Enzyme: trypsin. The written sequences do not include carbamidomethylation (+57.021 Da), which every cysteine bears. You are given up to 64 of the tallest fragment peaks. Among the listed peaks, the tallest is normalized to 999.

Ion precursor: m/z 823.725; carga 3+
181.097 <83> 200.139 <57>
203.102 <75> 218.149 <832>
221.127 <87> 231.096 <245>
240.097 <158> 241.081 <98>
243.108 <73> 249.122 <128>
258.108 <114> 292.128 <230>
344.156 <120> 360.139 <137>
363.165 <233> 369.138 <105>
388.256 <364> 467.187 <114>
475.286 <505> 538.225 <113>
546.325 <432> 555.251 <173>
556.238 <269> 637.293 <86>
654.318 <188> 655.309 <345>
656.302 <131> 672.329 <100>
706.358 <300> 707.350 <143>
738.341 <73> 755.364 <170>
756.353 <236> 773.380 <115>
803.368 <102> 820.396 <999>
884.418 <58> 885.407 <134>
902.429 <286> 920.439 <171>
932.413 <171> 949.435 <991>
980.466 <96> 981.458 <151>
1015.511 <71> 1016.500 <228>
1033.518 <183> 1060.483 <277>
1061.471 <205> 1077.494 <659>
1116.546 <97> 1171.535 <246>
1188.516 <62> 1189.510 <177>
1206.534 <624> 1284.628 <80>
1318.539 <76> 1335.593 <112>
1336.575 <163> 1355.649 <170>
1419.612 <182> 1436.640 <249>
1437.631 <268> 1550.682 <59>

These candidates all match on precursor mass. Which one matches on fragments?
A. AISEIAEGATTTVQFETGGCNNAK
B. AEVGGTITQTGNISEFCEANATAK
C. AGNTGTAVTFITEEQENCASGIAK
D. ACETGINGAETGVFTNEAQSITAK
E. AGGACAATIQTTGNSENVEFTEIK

Choose C, AGNTGTAVTFITEEQENCASGIAK. How many b and y ions match? 1 for A, 3 for B, 17 for C, 1 for D and 1 for E.

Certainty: 0.99
Peak annotations: 200.14 -> y2-H2O; 203.10 -> int. TE-CO; 218.15 -> y2; 221.13 -> int. TF-CO; 231.10 -> int. TE; 240.10 -> int. EQ-H2O; 243.11 -> b3; 249.12 -> int. TF; 258.11 -> int. EQ; 344.16 -> b4; 360.14 -> int. TEE; 388.26 -> y4; 475.29 -> y5; 546.33 -> y6; 555.25 -> b7-H2O; 556.24 -> b7-NH3; 654.32 -> b8-H2O; 655.31 -> b8-NH3; 672.33 -> b8; 706.36 -> y7; 755.36 -> b9-H2O; 756.35 -> b9-NH3; 773.38 -> b9; 803.37 -> y8-NH3; 820.40 -> y8; 902.43 -> b10-H2O; 920.44 -> b10; 932.41 -> y9-NH3; 949.44 -> y9; 1015.51 -> b11-H2O; 1016.50 -> b11-NH3; 1033.52 -> b11; 1060.48 -> y10-NH3; 1077.49 -> y10; 1188.52 -> y11-H2O; 1189.51 -> y11-NH3; 1206.53 -> y11; 1318.54 -> y12-NH3; 1335.59 -> y12; 1419.61 -> y13-NH3; 1436.64 -> y13; 1437.63 -> y13+i